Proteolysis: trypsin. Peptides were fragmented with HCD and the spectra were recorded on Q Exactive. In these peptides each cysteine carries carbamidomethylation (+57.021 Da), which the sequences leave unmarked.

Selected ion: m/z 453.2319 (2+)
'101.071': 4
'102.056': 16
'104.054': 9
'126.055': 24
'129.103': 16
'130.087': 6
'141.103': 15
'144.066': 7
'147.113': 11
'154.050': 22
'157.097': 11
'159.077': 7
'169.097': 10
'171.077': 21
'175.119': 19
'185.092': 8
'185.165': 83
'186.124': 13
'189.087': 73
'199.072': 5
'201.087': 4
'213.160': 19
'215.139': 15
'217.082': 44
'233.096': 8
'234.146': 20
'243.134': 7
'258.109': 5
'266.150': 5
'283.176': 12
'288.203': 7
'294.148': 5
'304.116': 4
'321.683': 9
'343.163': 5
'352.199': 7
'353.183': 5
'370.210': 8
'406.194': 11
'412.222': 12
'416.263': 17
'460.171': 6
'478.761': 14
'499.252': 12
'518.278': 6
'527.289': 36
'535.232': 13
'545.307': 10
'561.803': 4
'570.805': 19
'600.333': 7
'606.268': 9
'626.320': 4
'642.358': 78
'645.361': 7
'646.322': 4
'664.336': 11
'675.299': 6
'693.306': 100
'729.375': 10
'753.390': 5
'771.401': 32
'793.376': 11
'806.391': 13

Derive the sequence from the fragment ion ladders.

The 2+ precursor ion, m/z 453.2319, has neutral mass 904.449 Da.

y ladder from the C-terminus, baseline water + proton = 19.018:
y1 147.113: +128.095 = K
y2 234.146: +87.033 = S
y4 406.194: +172.048 = perhaps D + G (order unknown)
y5 535.232: +129.038 = E
y6 606.268: +71.036 = A
y7 693.306: +87.038 = S
y8 806.391: +113.085 = L/I
Intact peptide (MH+) less the final y ion: 99.07 = V

That gives VLSAE[172.048]SK; these steps do not settle the rest. I and L are not distinguished.

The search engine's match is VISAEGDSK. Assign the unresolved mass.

GD weighs 172.048, for the gap of 172.048.
The peptide's calculated mass is 904.450 Da.

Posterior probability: 99%
Ion assignments:
y7: 693.306
a2: 185.165
y2: 234.146
b2: 213.160
y1-H2O: 129.103
Imm-E: 102.056
y8: 806.391
y5: 535.232
y1: 147.113
y4: 406.194
y6: 606.268
y1-NH3: 130.087
y7-H2O: 675.299
internal AEG: 258.109